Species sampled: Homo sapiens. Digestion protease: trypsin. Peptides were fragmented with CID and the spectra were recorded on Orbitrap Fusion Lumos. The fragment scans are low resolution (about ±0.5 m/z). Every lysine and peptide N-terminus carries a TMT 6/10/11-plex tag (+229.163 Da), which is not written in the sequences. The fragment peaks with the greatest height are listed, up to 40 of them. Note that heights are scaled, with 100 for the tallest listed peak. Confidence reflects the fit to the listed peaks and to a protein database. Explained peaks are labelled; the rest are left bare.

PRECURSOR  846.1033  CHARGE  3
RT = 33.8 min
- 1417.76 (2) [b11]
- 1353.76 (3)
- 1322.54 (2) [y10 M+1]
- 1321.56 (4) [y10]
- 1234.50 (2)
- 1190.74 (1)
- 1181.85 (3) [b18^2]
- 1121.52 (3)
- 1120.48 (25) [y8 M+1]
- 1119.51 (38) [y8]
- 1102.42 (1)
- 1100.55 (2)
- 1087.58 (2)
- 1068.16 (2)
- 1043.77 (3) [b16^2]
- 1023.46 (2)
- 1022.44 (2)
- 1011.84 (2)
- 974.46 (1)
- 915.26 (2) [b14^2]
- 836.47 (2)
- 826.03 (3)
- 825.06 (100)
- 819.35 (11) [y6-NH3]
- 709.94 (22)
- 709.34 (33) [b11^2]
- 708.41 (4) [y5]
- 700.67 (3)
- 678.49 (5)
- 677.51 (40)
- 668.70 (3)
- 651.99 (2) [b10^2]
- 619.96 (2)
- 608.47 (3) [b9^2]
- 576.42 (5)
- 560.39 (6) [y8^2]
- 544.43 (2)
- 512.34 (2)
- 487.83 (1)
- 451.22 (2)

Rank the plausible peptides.
#1 IREGM[+15.9949]AALQSDPWQQELYR [0.99]

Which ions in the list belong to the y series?
y5, y8 and y10.

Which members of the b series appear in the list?
b9, b10, b11, b14, b16 and b18.

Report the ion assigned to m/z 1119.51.
m/z 1119.51 = y8; the last 8 residues (PWQQELYR), charge 1+.